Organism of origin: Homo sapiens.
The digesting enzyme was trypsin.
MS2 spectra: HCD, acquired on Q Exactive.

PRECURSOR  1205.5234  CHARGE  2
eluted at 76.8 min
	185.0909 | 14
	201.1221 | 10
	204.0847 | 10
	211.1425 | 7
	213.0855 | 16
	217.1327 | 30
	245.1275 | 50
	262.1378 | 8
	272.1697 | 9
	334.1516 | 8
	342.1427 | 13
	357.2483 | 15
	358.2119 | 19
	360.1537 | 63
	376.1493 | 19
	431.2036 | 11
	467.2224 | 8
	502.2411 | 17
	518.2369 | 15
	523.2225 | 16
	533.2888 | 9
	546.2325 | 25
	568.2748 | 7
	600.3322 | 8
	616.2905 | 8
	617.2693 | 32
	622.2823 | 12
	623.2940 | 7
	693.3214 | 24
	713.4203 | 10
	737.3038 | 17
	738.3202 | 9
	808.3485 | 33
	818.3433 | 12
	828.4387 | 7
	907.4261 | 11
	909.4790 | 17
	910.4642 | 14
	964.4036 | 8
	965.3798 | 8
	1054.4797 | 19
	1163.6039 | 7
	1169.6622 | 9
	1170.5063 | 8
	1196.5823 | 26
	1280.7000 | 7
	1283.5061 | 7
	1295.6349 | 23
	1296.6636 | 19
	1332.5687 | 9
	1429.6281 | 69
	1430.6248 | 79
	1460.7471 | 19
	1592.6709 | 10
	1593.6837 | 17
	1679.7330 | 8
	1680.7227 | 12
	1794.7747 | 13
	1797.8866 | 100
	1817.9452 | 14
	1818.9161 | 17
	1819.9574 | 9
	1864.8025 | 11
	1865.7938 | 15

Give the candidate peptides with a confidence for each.
DPFWANSYPYDFVDC(cam)SAIDK, confident, 99%

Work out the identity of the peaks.
  185.0909 a2
  213.0855 b2
  262.1378 y2
  342.1427 b3-H2O
  360.1537 b3
  376.1493 internal PYD
  431.2036 internal PFW
  502.2411 internal PFWA
  518.2369 a4
  533.2888 y5
  546.2325 b4
  617.2693 b5
  622.2823 internal PYDFV
  693.3214 y6
  808.3485 y7
  818.3433 b7
  907.4261 y8
  1054.4797 y9
  1332.5687 y11
  1429.6281 y12
  1430.6248 y12 isotope
  1592.6709 y13
  1593.6837 y13 isotope
  1679.7330 y14
  1680.7227 y14 isotope
  1864.8025 y16
  1865.7938 y16 isotope

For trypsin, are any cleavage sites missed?
No.

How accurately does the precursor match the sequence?
theoretical_mz=1205.5203; error=+2.6 ppm.

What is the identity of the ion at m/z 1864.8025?
The identity of the m/z 1864.8025 peak is y16: the last 16 residues (ANSYPYDFVDCSAIDK), charge 1+.

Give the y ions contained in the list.
y2, y5, y6, y7, y8, y9, y11, y12, y13, y14 and y16.